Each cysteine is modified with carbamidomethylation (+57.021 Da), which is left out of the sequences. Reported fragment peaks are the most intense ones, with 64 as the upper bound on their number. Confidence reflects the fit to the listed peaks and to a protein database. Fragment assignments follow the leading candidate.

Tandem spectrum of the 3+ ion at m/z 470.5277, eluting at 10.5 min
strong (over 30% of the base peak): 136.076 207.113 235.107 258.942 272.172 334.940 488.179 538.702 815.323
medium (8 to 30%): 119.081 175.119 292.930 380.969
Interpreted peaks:
175.119  y1 +R
815.323  y7
488.179  y8^2+ +C
538.702  y9^2+ +T
235.107  b2 +YA
207.113  a2
136.076  immonium Y
Proposed sequence: YAVTCGGCDNHR (probable, 90%)
Precursor error: +0.0 ppm
Share of listed intensity explained: 71%
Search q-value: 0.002
Order not fixed by the main ion series: Y1-A2, G6-H11

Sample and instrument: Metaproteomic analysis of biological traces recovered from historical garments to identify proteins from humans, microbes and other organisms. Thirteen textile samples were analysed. The sample: material: biological traces on historical clothing; extract: SDS-PAGE single band, trypsin digest. Digestion enzyme: trypsin. Instrument | Orbitrap Astral.